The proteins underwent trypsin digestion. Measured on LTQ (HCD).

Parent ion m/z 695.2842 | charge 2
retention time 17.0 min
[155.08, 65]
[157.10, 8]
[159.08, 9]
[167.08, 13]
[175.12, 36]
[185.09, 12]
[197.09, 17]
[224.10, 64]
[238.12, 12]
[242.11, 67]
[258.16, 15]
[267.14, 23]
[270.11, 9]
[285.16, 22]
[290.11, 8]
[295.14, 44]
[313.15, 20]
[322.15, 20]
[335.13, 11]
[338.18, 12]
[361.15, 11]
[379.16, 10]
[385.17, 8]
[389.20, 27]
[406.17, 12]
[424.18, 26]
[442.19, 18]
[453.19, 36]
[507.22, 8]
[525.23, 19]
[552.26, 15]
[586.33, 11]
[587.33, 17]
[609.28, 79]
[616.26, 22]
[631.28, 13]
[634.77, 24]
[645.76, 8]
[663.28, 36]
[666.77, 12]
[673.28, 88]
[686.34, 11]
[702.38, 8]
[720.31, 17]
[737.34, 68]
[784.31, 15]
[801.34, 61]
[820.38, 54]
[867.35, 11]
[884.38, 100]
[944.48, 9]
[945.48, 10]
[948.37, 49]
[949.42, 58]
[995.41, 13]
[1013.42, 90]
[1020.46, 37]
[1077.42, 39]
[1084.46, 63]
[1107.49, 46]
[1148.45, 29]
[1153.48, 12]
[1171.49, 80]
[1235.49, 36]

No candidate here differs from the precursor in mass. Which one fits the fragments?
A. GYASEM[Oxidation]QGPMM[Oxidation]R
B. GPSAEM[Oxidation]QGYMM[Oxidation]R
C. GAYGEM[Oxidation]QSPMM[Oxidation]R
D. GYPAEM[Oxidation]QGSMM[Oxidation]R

Final answer: B, GPSAEM[Oxidation]QGYMM[Oxidation]R. Matching the b and y ions to the spectrum gives 5 for A, 15 for B, 4 for C and 4 for D.

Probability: 95%
Other contenders: GPSAEM[Oxidation]QGYM[Oxidation]MR (5%)
Ion assignments (first sequence):
155.08 → b(2)
175.12 → y(1)
224.10 → b(3)-H2O
242.11 → b(3)
258.16 → y(2)-CH4SO
285.16 → a(4)
295.14 → b(4)-H2O
313.15 → b(4)
322.15 → y(2)
385.17 → int PSAE
389.20 → y(3)-CH4SO
424.18 → b(5)-H2O
442.19 → b(5)
453.19 → y(3)
525.23 → b(6)-CH4SO
552.26 → y(4)-CH4SO
609.28 → y(5)-CH4SO
616.26 → y(4)
634.77 → y(11)-CH4SO(2+)
663.28 → precursor-CH4SO(2+)
666.77 → y(11)(2+)
673.28 → y(5)
737.34 → y(6)-CH4SO
784.31 → y(6)-NH3
801.34 → y(6)
884.38 → y(7)-CH4SO
948.37 → y(7)
1013.42 → y(8)-CH4SO
1077.42 → y(8)
1084.46 → y(9)-CH4SO
1148.45 → y(9)
1171.49 → y(10)-CH4SO
1235.49 → y(10)